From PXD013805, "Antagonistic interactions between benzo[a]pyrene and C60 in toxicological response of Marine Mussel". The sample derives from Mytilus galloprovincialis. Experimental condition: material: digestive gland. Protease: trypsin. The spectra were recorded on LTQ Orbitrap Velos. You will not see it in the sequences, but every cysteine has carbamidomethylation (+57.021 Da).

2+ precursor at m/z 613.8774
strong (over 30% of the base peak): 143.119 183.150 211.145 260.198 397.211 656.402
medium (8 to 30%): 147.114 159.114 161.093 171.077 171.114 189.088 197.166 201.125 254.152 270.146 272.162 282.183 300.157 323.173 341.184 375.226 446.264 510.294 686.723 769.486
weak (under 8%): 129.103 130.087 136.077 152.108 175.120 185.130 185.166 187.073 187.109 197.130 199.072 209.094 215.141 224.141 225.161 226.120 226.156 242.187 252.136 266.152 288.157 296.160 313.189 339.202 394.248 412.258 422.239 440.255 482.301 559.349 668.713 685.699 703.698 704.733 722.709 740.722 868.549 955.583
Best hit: GLTSVIPIADIK 99%
Modified residues: none; Elemental formula: C56H99N13O17; Theoretical neutral mass: 1225.7282 Da; Error: +9.8 ppm; Bonds covered: 10 of 11; Source protein: Adducin (MGAL_10B092214, A0A8B6HF54); Position in protein: 106-117; Taxon: Mytilus galloprovincialis; Measured neutral mass: 1225.740 Da; Order taken from the database: G1-L2
Assigned peaks: 147.114 -> y(1), 260.198 -> y(2), 375.226 -> y(3), 446.264 -> y(4), 559.349 -> y(5), 656.402 -> y(6), 769.486 -> y(7), 868.549 -> y(8), 955.583 -> y(9), 171.114 -> b(2), 272.162 -> b(3), 129.103 -> y(1)-H2O, 130.087 -> y(1)-NH3, 242.187 -> y(2)-H2O, 254.152 -> b(3)-H2O, 341.184 -> b(4)-H2O, 440.255 -> b(5)-H2O, 143.119 -> a(2), 270.146 -> internal-TSV-H2O, 282.183 -> internal-PIA, 288.157 -> internal-TSV, 300.157 -> internal-IAD, 397.211 -> internal-PIAD, 510.294 -> internal-PIADI